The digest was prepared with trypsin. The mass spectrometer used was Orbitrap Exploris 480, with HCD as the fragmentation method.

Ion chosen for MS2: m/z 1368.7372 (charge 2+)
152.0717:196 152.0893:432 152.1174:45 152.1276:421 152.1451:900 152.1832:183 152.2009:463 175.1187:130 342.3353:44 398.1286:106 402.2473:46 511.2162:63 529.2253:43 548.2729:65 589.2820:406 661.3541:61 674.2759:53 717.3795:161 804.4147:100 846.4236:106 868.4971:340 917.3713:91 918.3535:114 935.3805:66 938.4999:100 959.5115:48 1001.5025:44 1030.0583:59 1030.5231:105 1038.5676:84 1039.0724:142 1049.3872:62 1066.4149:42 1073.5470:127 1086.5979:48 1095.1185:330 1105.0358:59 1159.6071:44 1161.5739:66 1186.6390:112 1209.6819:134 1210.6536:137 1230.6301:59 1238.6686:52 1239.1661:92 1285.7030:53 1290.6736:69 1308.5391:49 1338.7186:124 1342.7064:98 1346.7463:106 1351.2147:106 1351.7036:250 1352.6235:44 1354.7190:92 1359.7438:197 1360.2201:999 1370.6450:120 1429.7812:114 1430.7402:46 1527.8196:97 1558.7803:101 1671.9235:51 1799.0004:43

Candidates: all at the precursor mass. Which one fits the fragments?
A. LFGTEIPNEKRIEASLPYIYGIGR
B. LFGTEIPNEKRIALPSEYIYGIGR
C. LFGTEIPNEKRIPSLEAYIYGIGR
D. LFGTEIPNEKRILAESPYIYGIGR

A. Matched fragment ions of the b and y series: 18 for A, 14 for B, 14 for C and 16 for D.

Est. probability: 0.99
Peak assignments: 1360.22 precursor-NH3++ | 868.50 y15++ | 1095.12 y19++ | 1359.74 precursor-H2O++ | 717.38 y13-H2O++ | 1039.07 y18++ iso1 | 1209.68 y11+ | 175.12 y1+ | 1338.72 y12+ | 938.50 y8+ | 1527.82 b13+ | 1239.17 y22++ iso1 | 1038.57 y18++ | 548.27 b5+ | 661.35 b6+ | 1030.06 b18++ | 1285.70 b11+ | 1238.67 y22++ | 1086.60 b19++ | 402.25 y4+ | 1159.61 y20++ | 1001.50 b9+ | 1799.00 b16+